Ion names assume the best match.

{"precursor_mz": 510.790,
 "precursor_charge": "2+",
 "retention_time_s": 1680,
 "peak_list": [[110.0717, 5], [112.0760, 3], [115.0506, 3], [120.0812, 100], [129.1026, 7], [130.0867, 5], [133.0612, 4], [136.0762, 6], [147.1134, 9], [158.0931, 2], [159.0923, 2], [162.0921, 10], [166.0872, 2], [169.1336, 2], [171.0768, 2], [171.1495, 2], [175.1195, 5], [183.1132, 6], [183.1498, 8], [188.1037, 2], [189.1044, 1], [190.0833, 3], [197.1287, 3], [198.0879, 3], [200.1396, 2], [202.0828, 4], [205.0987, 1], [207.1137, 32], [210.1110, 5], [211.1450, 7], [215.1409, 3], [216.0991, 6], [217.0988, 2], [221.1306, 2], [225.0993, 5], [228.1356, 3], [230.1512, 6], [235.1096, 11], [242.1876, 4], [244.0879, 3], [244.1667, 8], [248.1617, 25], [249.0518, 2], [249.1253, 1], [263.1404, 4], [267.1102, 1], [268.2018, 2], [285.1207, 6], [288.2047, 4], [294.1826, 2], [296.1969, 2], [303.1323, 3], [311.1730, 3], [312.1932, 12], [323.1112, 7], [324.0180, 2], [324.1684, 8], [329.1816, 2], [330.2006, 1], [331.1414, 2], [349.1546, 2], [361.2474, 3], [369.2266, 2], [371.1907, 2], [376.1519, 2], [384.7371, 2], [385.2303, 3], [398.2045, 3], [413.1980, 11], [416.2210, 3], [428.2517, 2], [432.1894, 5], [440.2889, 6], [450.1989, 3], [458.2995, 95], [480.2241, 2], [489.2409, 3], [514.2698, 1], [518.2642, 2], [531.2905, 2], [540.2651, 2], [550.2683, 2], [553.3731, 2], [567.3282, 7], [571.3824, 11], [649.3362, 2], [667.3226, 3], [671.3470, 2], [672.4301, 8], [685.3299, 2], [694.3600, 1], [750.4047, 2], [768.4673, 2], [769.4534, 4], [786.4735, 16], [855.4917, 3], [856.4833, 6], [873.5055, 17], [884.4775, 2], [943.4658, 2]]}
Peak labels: 120.0812 -> immonium F; 458.2995 -> y4+; 207.1137 -> a2+; 248.1617 -> y2+; 873.5055 -> y8+; 786.4735 -> y7+; 312.1932 -> TIP internal; 235.1096 -> b2+; 571.3824 -> y5+; 147.1134 -> y1+; 672.4301 -> y6+; 183.1498 -> IP-CO internal; 129.1026 -> y1-H2O+; 211.1450 -> IP internal; 440.2889 -> y4-H2O+; 856.4833 -> y8-NH3+; 285.1207 -> SNT-H2O internal; 216.0991 -> NT internal; 230.1512 -> y2-H2O+; 432.1894 -> b4-H2O+; 130.0867 -> y1-NH3+; 769.4534 -> y7-NH3+; 202.0828 -> SN internal; 303.1323 -> SNT internal; 311.1730 -> NTI-H2O internal; 450.1989 -> b4+; 197.1287 -> TI-H2O internal; 198.0879 -> NT-H2O internal; 855.4917 -> y8-H2O+; 385.2303 -> y7-NH3++; 361.2474 -> y3+; 215.1409 -> TI internal; 188.1037 -> NT-CO internal; 217.0988 -> b2-H2O+; 384.7371 -> y7-H2O++; 768.4673 -> y7-H2O+; 294.1826 -> TIP-H2O internal; 349.1546 -> b3+; 428.2517 -> y8-H2O++; 553.3731 -> y5-H2O+; 331.1414 -> b3-H2O+; 329.1816 -> NTI internal
What it could be:
1. FSNTIPITK, probability 99%
Formula: C47H77N11O14; Share of listed intensity explained: 72%; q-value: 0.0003; Residues whose order the peaks leave open: none

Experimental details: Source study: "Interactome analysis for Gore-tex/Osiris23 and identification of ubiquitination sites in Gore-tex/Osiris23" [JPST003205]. In terms of species, the sample is from Drosophila melanogaster. Sample conditions: strain: Schneider 2 (S2) cells; material: cultured cells; medium: Sf-900II serum-free medium. Proteolytic enzyme: trypsin.